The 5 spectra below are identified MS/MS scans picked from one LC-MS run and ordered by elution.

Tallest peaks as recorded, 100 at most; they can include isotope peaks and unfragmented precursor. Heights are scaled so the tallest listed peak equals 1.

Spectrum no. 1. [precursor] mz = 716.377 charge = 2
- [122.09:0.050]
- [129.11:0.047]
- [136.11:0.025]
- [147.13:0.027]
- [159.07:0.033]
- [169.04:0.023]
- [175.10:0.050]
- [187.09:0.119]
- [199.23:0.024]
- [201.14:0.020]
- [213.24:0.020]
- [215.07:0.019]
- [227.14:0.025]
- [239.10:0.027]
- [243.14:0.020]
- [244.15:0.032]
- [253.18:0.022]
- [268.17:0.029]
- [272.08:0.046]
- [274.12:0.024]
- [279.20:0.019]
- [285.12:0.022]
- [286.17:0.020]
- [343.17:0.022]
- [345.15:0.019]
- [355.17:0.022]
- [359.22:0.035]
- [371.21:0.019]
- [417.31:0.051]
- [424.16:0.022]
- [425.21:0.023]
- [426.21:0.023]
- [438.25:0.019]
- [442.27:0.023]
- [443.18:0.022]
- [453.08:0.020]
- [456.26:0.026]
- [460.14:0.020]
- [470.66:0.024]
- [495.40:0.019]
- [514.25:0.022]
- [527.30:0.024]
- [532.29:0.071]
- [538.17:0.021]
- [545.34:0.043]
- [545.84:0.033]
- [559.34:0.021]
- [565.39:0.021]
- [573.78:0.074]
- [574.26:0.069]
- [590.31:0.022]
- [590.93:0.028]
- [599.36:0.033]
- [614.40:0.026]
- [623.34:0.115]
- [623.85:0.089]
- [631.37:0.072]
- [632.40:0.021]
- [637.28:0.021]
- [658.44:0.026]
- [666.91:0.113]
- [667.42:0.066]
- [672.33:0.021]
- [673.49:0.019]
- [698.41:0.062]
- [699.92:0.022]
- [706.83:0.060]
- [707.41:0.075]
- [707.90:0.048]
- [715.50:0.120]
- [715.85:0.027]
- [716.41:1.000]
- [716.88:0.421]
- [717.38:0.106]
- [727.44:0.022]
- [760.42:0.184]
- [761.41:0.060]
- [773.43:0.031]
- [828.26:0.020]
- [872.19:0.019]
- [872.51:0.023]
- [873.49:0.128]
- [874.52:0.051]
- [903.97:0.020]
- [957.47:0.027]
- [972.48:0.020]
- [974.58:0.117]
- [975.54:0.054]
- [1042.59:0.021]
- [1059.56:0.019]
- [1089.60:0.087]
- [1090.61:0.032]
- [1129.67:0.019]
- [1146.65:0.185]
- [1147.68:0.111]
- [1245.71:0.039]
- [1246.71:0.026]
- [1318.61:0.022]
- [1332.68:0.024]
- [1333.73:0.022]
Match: VSVGDTIEVDNKR (very strong)
Mods: none; Formula: C59H102N18O23; Stretches of unproven order: N11-K12
Annotated peaks: 159.07 -> a(2), 169.04 -> b(2)-H2O, 175.10 -> y(1), 187.09 -> b(2), 268.17 -> b(3)-H2O, 343.17 -> b(4), 417.31 -> y(3), 514.25 -> y(4)-H2O, 532.29 -> y(4), 545.34 -> y(9) 2+, 559.34 -> b(6), 573.78 -> y(10) 2+, 623.34 -> y(11) 2+, 631.37 -> y(5), 632.40 -> y(5) isotope, 666.91 -> y(12) 2+, 672.33 -> b(7), 707.41 -> precursor-H2O 2+, 760.42 -> y(6), 761.41 -> y(6) isotope, 773.43 -> a(8), 872.51 -> a(9), 873.49 -> y(7), 874.52 -> y(7) isotope, 974.58 -> y(8), 975.54 -> y(8) isotope, 1089.60 -> y(9), 1090.61 -> y(9) isotope, 1146.65 -> y(10), 1147.68 -> y(10) isotope, 1245.71 -> y(11), 1246.71 -> y(11) isotope, 1332.68 -> y(12), 1333.73 -> y(12) isotope

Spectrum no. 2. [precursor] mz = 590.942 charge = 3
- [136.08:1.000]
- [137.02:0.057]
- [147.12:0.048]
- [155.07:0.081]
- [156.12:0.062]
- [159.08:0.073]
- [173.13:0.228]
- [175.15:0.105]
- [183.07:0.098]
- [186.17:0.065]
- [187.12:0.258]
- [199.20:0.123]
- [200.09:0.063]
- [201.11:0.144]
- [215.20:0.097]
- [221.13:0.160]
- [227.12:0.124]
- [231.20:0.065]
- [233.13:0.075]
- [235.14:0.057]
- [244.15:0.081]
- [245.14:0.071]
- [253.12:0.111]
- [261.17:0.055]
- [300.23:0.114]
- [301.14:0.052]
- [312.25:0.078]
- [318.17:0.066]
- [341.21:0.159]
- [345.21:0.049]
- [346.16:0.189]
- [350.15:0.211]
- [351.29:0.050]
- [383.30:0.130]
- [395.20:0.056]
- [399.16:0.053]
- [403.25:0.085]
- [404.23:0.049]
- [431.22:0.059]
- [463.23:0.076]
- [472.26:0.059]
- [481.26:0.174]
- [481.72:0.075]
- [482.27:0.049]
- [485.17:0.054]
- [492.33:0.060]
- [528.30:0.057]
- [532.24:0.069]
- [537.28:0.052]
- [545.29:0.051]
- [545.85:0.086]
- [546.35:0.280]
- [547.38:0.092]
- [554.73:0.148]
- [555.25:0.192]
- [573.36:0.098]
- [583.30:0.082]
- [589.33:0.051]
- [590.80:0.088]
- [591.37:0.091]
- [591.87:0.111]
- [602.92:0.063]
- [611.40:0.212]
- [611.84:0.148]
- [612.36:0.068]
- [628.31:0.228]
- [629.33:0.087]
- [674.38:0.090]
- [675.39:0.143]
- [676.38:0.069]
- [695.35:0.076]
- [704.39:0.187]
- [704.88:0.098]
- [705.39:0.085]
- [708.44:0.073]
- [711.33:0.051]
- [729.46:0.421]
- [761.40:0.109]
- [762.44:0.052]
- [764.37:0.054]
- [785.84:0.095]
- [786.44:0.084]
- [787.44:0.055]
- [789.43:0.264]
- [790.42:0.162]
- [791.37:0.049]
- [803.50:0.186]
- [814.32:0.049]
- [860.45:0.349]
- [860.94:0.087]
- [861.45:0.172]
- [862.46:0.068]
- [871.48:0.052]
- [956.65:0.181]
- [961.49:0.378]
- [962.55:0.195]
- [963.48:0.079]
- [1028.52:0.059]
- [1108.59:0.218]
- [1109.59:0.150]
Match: EAYGELFTANEYAHR (very strong)
Mods: none; Formula: C79H111N21O26; Stretches of unproven order: E1-A2, G4-E5
Annotated peaks: 136.08 -> Y immonium, 173.13 -> a(2), 175.15 -> y(1), 201.11 -> b(2), 312.25 -> y(2), 346.16 -> b(3)-H2O, 383.30 -> y(3), 395.20 -> y(6) 2+, 403.25 -> b(4)-H2O, 481.26 -> y(8) 2+, 528.30 -> y(4)-H2O, 532.24 -> b(5)-H2O, 546.35 -> y(4), 547.38 -> y(4) isotope, 554.73 -> y(9) 2+, 611.40 -> y(10) 2+, 675.39 -> y(5), 676.38 -> y(5) isotope, 704.39 -> y(12) 2+, 785.84 -> y(13) 2+, 789.43 -> y(6), 790.42 -> y(6) isotope, 860.45 -> y(7), 961.49 -> y(8), 962.55 -> y(8) isotope, 1108.59 -> y(9), 1109.59 -> y(9) isotope

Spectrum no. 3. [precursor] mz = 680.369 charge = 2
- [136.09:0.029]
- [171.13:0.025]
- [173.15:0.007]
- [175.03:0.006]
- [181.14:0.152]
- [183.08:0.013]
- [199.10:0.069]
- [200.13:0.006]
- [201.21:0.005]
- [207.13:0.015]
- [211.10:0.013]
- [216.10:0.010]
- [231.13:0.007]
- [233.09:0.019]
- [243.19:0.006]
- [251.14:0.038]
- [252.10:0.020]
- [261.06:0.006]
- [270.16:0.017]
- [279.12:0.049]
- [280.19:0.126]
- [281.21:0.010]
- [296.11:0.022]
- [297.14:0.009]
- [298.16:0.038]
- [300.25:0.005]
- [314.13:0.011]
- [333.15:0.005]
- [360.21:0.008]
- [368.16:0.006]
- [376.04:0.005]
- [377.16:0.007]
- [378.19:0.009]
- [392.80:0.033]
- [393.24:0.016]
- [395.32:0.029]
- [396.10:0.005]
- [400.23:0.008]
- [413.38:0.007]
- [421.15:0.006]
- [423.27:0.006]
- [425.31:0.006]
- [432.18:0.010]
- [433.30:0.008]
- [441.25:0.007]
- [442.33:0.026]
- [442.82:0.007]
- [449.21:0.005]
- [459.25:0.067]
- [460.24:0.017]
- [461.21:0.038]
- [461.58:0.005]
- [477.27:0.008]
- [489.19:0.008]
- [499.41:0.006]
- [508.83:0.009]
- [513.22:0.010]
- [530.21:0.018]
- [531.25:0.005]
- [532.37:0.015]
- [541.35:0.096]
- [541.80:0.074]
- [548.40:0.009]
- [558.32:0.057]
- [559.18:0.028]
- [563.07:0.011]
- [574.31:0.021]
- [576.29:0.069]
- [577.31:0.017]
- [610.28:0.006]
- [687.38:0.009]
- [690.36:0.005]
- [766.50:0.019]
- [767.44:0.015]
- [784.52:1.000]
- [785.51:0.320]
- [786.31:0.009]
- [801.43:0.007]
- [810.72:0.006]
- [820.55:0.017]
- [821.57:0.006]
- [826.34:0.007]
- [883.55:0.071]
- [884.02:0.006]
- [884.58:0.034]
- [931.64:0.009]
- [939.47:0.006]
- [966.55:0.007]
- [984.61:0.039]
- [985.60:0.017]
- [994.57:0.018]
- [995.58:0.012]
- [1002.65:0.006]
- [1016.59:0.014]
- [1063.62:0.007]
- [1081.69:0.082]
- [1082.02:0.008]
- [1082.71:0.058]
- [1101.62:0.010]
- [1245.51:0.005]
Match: YDPTVPLLTGQR (very strong)
Mods: none; Formula: C61H98N16O19; Stretches of unproven order: Y1-D2, P6-L7, T9-R12
Annotated peaks: 251.14 -> a(2), 279.12 -> b(2), 392.80 -> y(7) 2+, 442.33 -> y(8) 2+, 459.25 -> b(4)-H2O, 460.24 -> b(4)-H2O isotope, 461.21 -> y(4), 541.35 -> y(10) 2+, 558.32 -> b(5)-H2O, 574.31 -> y(5), 576.29 -> b(5), 577.31 -> b(5) isotope, 784.52 -> y(7), 785.51 -> y(7) isotope, 883.55 -> y(8), 984.61 -> y(9), 985.60 -> y(9) isotope, 1081.69 -> y(10)

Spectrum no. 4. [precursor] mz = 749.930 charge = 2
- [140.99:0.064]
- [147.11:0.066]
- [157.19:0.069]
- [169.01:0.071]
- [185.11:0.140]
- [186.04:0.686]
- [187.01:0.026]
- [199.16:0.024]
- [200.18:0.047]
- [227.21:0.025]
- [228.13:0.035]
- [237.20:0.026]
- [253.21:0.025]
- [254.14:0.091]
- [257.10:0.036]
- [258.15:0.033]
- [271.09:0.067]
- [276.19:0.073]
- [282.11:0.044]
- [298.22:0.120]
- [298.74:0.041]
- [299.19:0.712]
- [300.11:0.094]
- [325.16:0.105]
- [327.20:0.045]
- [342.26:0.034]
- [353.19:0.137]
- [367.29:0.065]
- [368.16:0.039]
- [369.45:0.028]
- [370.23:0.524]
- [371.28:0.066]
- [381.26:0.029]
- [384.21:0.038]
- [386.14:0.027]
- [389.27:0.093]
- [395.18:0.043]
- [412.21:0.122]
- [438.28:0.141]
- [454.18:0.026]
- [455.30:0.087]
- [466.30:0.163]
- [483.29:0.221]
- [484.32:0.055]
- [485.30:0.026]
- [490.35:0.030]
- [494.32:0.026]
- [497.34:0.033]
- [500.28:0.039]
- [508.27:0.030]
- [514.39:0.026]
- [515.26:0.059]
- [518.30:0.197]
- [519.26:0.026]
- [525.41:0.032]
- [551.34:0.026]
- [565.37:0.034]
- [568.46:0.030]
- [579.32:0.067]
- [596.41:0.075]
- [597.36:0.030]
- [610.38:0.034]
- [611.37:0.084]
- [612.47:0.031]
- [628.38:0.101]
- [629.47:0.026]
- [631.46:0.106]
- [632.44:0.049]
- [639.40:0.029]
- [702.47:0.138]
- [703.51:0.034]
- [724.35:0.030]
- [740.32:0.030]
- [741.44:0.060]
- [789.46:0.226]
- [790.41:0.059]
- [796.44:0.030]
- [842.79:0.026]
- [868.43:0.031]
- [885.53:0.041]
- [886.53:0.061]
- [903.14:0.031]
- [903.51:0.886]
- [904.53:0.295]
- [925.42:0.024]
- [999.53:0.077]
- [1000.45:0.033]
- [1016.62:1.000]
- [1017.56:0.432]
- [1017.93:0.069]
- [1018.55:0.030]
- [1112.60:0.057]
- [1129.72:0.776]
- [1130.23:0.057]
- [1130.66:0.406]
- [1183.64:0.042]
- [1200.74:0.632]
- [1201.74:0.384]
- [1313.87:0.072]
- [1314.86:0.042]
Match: ANIALLNSALEIEK (very strong)
Mods: none; Formula: C66H115N17O22; Stretches of unproven order: A1-N2
Annotated peaks: 147.11 -> y(1), 169.01 -> b(2)-NH3, 186.04 -> b(2), 276.19 -> y(2), 282.11 -> b(3)-NH3, 299.19 -> b(3), 342.26 -> a(4), 353.19 -> b(4)-NH3, 370.23 -> b(4), 389.27 -> y(3), 455.30 -> a(5), 466.30 -> b(5)-NH3, 483.29 -> b(5), 484.32 -> b(5) isotope, 518.30 -> y(4), 519.26 -> y(4) isotope, 565.37 -> y(10) 2+, 568.46 -> a(6), 579.32 -> b(6)-NH3, 596.41 -> b(6), 597.36 -> b(6) isotope, 631.46 -> y(5), 632.44 -> y(5) isotope, 702.47 -> y(6), 703.51 -> y(6) isotope, 789.46 -> y(7), 790.41 -> y(7) isotope, 868.43 -> b(9), 885.53 -> y(8)-H2O, 886.53 -> y(8)-NH3, 903.51 -> y(8), 904.53 -> y(8) isotope, 999.53 -> y(9)-NH3, 1000.45 -> y(9)-NH3 isotope, 1016.62 -> y(9), 1017.56 -> y(9) isotope, 1129.72 -> y(10), 1183.64 -> y(11)-NH3, 1200.74 -> y(11), 1201.74 -> y(11) isotope, 1313.87 -> y(12), 1314.86 -> y(12) isotope

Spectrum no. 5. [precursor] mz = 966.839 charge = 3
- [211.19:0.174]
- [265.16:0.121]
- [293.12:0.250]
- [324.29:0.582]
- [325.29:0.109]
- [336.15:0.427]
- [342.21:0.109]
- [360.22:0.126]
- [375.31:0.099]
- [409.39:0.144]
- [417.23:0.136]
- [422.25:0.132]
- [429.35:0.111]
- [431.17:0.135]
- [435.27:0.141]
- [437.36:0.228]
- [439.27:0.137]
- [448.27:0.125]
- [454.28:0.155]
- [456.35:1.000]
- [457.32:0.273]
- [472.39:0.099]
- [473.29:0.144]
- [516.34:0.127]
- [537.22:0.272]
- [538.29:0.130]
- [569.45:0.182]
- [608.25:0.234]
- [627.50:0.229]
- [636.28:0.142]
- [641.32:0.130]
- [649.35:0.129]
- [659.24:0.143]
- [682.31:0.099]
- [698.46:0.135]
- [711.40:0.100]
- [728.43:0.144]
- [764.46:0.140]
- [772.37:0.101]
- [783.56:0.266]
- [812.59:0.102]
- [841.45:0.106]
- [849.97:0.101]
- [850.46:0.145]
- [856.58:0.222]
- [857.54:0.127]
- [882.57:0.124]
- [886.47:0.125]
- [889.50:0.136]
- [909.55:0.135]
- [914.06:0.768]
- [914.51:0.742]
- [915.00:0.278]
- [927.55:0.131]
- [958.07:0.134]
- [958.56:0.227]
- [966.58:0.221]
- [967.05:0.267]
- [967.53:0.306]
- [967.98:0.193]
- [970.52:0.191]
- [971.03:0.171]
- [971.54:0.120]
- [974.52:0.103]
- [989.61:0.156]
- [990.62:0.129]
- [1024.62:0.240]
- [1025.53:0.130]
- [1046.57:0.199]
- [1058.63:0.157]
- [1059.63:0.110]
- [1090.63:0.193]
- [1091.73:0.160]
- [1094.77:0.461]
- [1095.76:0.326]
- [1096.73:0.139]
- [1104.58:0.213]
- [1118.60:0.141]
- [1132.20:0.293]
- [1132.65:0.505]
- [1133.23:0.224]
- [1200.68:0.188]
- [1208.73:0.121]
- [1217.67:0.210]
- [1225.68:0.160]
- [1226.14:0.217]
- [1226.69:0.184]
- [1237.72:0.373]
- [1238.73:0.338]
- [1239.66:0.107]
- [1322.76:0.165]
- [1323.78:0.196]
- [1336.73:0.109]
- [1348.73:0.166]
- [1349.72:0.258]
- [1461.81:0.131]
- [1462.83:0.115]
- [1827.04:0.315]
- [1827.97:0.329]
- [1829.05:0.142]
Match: YEEDVPILIPGVNDEQVELIETQKK (strong)
Mods: none; Formula: C129H208N30O45; Stretches of unproven order: Y1-E2, P6-I9, P10-G11, V12-K25
Annotated peaks: 265.16 -> a(2), 293.12 -> b(2), 422.25 -> b(3), 537.22 -> b(4), 538.29 -> b(4) isotope, 636.28 -> b(5), 728.43 -> y(6)-H2O, 841.45 -> y(7)-H2O, 914.06 -> y(16) 2+, 970.52 -> y(17) 2+ or y(8)-H2O, 1132.20 -> y(20) 2+, 1208.73 -> b(11)-H2O, 1226.69 -> b(11), 1827.04 -> y(16), 1827.97 -> y(16) isotope

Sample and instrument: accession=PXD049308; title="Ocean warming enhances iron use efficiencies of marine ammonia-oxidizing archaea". The sample was sourced from Nitrosopumilus maritimus SCM1. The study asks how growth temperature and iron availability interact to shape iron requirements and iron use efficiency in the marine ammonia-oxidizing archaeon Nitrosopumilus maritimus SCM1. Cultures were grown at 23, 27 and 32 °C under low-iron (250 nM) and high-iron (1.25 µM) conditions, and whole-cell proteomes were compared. Sample conditions: strain: SCM1; material: whole cells; medium: trace metal clean medium with 1 mM ammonia. enzyme=trypsin. Acquisition was done on Orbitrap Fusion. MS2 resolution: low (0.5 m/z tolerance).